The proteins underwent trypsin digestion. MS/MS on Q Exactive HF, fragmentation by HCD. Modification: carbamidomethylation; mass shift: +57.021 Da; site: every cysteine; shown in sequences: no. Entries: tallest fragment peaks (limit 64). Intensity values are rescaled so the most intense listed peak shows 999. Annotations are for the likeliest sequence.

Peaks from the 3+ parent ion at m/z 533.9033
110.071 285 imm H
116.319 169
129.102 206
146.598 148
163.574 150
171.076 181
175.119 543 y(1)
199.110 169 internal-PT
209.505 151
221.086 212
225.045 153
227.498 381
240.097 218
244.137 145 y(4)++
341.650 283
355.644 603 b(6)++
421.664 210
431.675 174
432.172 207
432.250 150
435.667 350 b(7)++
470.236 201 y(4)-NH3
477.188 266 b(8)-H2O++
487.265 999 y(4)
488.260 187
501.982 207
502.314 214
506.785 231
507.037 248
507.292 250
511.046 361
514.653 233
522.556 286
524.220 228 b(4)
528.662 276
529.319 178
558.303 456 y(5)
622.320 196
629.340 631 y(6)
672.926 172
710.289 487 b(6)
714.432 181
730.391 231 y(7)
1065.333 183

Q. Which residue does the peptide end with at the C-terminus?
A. Arginine, written R.

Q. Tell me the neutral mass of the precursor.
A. Take the m/z, subtract 1.00728, multiply what remains by 3, and you get 1598.688 Da.

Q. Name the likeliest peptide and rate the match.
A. RN[Deamidated]HDGECTAAPTNR
Confidence: good, 95%

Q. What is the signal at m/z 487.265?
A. The m/z 487.265 peak is y(4), meaning the last 4 residues (PTNR), charge 1+.

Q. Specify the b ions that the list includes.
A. b4, b6 and b7.

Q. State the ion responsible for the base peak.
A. Peak m/z 487.265 -> y(4): the last 4 residues (PTNR), charge 1+.